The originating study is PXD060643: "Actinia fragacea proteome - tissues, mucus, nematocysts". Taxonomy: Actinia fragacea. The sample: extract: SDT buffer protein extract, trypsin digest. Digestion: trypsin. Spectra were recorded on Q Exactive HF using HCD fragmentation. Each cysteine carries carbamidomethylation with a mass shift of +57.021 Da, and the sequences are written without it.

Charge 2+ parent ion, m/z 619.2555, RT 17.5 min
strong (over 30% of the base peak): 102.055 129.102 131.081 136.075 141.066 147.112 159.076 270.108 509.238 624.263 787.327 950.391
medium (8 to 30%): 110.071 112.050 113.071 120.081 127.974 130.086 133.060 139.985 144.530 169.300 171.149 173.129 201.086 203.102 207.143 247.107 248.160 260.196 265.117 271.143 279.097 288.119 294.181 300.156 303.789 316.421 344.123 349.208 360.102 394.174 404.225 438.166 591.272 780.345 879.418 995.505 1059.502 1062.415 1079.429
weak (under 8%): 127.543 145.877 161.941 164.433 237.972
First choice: GTEYYDCTTK
Est. probability: 0.99
Modified residues: only the fixed ones
Calculated mass: 1236.4969 Da
Precursor mass error: -0.3 ppm
Bonds covered: 8 of 9
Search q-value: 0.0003
Source protein: Metalloendopeptidase (LOC116289599, A0A6P8HIK1)
Location: 65-74
Order taken from the database: G1-T2
Identified fragments:
| m/z | ion |
|---|---|
| 787.327 | y6 |
| 950.391 | y7 |
| 136.075 | Imm-Y |
| 141.066 | b2-H2O |
| 129.102 | y1-H2O |
| 624.263 | y5 |
| 102.055 | Imm-E |
| 270.108 | b3-H2O |
| 509.238 | y4 |
| 147.112 | y1 |
| 159.076 | b2 |
| 131.081 | a2 |
| 1079.429 | y8 |
| 130.086 | y1-NH3 |
| 288.119 | b3 |
| 248.160 | y2 |
| 349.208 | y3 |
| 1062.415 | y8-NH3 |
| 279.097 | internal YD |
| 203.102 | internal TT |